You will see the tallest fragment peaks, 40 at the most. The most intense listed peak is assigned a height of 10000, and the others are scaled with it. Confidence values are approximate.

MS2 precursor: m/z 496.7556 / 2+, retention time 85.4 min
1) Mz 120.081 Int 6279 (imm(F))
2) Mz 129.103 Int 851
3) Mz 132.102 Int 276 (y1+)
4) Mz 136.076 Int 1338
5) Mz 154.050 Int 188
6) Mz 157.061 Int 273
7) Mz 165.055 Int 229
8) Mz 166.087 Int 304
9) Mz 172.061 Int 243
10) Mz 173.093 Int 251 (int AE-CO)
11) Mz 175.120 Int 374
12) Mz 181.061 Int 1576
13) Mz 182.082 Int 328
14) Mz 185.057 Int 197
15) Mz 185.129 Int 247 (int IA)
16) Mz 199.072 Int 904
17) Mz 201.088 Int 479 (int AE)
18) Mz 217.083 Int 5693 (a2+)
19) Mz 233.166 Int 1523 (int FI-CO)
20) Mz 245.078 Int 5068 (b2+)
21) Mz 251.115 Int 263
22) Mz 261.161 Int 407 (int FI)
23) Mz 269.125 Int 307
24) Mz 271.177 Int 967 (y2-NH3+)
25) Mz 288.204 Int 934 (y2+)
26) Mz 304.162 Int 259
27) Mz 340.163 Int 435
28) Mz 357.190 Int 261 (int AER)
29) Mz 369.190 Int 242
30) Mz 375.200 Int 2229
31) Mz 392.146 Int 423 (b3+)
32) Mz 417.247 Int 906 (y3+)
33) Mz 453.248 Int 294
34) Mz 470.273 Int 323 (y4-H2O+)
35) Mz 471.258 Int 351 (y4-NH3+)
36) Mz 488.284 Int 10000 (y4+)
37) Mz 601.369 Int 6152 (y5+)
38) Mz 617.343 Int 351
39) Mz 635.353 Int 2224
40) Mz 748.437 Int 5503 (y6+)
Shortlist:
- DEFIAERL: 0.99
Intensity explained: 77%; Cleavages seen: 6 of 7; Protein's organism: Homo sapiens; Order not fixed by the main ion series: D1-E2

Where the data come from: Material from Homo sapiens was analysed. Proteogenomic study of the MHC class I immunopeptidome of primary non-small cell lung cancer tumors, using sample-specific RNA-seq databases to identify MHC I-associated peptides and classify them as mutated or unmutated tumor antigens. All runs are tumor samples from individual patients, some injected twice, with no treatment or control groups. These are peptides measured without any protease digest. Tandem mass spectra were obtained on orbitrap.